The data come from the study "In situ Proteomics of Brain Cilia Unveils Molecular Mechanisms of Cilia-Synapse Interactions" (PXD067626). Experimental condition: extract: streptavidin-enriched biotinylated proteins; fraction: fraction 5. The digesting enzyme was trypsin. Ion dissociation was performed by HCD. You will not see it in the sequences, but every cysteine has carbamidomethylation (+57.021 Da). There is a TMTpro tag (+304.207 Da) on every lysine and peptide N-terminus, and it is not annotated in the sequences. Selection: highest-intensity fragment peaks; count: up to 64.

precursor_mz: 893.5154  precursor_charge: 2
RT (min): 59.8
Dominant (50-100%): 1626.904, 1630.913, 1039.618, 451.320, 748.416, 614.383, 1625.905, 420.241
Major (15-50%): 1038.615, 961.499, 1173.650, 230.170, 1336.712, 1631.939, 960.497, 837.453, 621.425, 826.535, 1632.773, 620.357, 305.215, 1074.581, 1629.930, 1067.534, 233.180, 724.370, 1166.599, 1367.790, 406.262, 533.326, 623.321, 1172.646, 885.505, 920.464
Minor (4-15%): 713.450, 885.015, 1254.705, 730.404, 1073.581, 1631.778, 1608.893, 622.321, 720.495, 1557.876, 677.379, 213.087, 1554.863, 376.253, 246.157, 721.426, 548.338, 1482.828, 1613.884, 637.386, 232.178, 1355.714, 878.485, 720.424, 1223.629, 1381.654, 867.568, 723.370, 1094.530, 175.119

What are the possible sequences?
* DLSQPDLVYK (confident)

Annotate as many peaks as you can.
305.215 is tag ion | 420.241 is b1 | 451.320 is y1 | 533.326 is b2 | 614.383 is y2 | 620.357 is b3 | 713.450 is y3 | 720.424 is a4 | 730.404 is b4-H2O | 748.416 is b4 | 826.535 is y4 | 960.497 is b6 | 1038.615 is y6 | 1073.581 is b7 | 1172.646 is b8

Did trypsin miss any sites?
Missed cleavages: none.

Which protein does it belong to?
Proteasome adapter and scaffold protein ECM29 (Ecpas, Q6PDI5), residues 1070 to 1079.

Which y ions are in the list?
y1, y2, y3, y4 and y6.

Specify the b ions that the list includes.
b1, b2, b3, b4, b6, b7 and b8.